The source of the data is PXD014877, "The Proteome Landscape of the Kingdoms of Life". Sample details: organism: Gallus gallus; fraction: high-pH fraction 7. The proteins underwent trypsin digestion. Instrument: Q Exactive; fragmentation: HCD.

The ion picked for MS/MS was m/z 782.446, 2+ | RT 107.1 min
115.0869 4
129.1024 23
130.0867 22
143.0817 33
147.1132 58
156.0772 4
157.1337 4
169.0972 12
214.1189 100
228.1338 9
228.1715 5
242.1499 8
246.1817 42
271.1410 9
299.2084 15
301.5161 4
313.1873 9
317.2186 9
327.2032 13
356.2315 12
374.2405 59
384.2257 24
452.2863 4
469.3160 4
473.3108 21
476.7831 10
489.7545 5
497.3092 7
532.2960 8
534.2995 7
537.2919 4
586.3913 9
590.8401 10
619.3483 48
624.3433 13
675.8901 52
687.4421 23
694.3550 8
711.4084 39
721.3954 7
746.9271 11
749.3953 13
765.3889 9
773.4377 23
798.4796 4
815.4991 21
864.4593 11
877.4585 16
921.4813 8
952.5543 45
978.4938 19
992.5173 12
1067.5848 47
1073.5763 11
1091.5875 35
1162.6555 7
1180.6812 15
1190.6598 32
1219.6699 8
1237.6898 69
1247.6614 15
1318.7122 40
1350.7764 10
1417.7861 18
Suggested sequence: AAALGLDHQTLVGAVK (confidence 99%)
Mods: none | Formula: C69H118N20O21 | Calculated monoisotopic mass: 1562.8780 Da | Matched intensity: 91% | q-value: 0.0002 | Measured neutral mass: 1562.877 Da | Peptide ends: one end was not made by the enzyme | Residues the ladder does not order: none
Matched peaks: 147.1132 [y1]; 246.1817 [y2]; 317.2186 [y3]; 374.2405 [y4]; 473.3108 [y5]; 586.3913 [y6]; 687.4421 [y7]; 815.4991 [y8]; 952.5543 [y9]; 476.7831 [y9^2]; 1067.5848 [y10]; 534.2995 [y10^2]; 1180.6812 [y11]; 590.8401 [y11^2]; 1237.6898 [y12]; 619.3483 [y12^2]; 1350.7764 [y13]; 675.8901 [y13^2]; 711.4084 [y14^2]; 746.9271 [y15^2]; 143.0817 [b2]; 214.1189 [b3]; 327.2032 [b4]; 384.2257 [b5]; 497.3092 [b6]; 749.3953 [b8]; 877.4585 [b9]; 978.4938 [b10]; 489.7545 [b10^2]; 1091.5875 [b11]; 1190.6598 [b12]; 624.3433 [b13^2]; 1318.7122 [b14]; 1417.7861 [b15]; 129.1024 [y1-18]; 130.0867 [y1-17]; 228.1715 [y2-18]; 299.2084 [y3-18]; 356.2315 [y4-18]; 798.4796 [y8-17]; 1162.6555 [y11-18]; 1219.6699 [y12-18]; 1073.5763 [b11-18]; 537.2919 [b11-18^2]; 115.0869 [a2]; 469.3160 [a6]; 721.3954 [a8]; 773.4377 [precursor-18^2]; 228.1338 [int VGA]; 242.1499 [int ALG]; 313.1873 [int AALG]